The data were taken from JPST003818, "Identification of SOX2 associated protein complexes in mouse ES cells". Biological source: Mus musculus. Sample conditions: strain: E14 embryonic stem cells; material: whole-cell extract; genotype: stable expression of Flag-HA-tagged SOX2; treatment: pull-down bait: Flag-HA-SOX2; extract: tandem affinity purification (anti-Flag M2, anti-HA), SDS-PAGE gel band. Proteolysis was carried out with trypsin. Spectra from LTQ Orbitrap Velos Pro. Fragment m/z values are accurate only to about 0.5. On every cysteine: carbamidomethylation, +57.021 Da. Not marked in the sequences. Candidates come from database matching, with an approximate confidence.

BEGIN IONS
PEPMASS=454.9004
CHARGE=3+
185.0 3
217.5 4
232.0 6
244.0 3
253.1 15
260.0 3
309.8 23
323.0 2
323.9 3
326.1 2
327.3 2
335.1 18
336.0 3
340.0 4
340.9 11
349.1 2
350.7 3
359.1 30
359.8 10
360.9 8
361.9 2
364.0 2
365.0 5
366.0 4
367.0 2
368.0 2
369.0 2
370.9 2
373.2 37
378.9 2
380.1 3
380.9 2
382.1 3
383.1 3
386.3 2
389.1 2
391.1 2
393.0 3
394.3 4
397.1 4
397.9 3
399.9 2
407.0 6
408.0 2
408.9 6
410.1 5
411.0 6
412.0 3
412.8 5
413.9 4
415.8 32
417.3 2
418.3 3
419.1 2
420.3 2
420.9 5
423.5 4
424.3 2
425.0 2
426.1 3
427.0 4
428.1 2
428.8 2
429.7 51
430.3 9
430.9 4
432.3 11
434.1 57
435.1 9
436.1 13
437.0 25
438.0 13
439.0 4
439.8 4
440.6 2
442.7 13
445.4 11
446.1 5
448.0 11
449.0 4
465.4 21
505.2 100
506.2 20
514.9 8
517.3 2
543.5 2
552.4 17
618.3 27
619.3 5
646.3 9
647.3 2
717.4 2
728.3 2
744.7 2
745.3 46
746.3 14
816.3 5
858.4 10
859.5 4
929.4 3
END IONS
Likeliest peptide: CVEKEVIAVCR [99%]
PTMs: only the fixed ones
Error: -0.1 ppm
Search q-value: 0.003
Peak assignments: 232.0: a2; 253.1: y4 2+; 260.0: b2; 309.8: y5 2+; 335.1: y2; 359.1: y6 2+; 373.2: b6 2+; 389.1: b3; 429.7: b7 2+; 434.1: y3; 435.1: y3 isotope; 465.4: b8 2+; 505.2: y4; 506.2: y4 isotope; 552.4: y9 2+; 618.3: y5; 619.3: y5 isotope; 646.3: b5; 647.3: b5 isotope; 717.4: y6; 745.3: b6; 746.3: b6 isotope; 858.4: b7; 859.5: b7 isotope; 929.4: b8